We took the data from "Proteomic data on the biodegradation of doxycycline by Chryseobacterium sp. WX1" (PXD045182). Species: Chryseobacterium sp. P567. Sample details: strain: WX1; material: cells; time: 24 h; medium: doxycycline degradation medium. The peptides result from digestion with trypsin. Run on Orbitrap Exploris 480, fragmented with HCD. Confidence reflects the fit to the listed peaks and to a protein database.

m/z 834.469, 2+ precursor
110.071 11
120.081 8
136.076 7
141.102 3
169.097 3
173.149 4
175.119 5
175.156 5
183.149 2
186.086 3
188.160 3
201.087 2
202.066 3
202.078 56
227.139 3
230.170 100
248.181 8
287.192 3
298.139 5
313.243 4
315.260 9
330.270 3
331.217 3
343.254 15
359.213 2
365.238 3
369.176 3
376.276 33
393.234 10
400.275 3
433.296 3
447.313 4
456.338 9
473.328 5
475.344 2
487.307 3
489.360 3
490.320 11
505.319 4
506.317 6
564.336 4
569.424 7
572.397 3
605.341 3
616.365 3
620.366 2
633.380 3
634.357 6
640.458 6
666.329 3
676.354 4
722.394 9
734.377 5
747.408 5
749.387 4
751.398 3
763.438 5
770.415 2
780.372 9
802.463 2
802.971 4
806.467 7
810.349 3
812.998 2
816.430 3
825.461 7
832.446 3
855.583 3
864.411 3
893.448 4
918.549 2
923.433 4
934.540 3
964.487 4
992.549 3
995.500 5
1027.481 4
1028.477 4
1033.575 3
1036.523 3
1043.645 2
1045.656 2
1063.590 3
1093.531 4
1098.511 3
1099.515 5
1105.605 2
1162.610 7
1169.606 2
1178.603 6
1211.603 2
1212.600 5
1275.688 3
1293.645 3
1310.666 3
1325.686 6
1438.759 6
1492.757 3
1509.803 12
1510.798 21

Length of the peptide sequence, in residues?
Number of residues: 10.

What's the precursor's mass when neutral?
The value is 1666.923 Da, the product of (m/z − 1.00728) and 2.

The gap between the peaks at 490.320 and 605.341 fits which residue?
Gap of 115.021 observed, consistent with residue mass 115.027 for asparagine (N) with deamidation.

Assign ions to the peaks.
136.076: immonium Y
230.170: intact tag
365.238: a1
376.276: y1
393.234: b1
490.320: y2
506.317: b2
605.341: y3
722.394: b4
734.377: y4
816.430: y5-NH3
825.461: precursor-H2O^2
934.540: b6
1063.590: b7
1162.610: y8
1178.603: b8
1275.688: y9

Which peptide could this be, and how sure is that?
(tmt)-YLSEIVEN(deam)NK(tmt)
Est. probability: 98%
Not ruled out: none